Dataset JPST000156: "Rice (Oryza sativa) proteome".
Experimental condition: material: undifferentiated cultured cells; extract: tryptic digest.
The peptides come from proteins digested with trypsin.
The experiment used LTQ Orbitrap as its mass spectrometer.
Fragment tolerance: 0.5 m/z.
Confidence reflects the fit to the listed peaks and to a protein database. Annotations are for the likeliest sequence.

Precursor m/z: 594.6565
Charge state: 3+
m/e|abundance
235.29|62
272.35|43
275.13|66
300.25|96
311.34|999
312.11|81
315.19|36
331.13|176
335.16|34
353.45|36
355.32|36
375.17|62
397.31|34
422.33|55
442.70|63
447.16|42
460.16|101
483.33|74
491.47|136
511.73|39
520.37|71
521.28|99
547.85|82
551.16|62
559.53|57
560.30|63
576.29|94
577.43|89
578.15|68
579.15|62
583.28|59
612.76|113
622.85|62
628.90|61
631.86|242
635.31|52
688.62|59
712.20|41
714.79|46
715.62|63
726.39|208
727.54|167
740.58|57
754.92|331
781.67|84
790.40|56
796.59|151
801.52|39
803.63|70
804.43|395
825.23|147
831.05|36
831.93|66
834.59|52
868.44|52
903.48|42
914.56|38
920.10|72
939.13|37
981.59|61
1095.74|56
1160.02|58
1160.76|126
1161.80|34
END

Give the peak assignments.
331.13 = y3 +GVR | 460.16 = y4 +E | 801.52 = y7 +LEV | 914.56 = y8 +L | 868.44 = b7 | 981.59 = b8 +L | 491.47 = b8 2+ | 547.85 = b9 2+ +L | 612.76 = b10 2+ +E | 726.39 = b12 2+ +VE | 754.92 = b13 2+ +G | 804.43 = b14 2+ +V | 576.29 = b5-NH3

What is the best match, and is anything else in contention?
#1 HLNLDFQLLEVEGVR	very strong, 99%

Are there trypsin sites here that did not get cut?
No missed sites.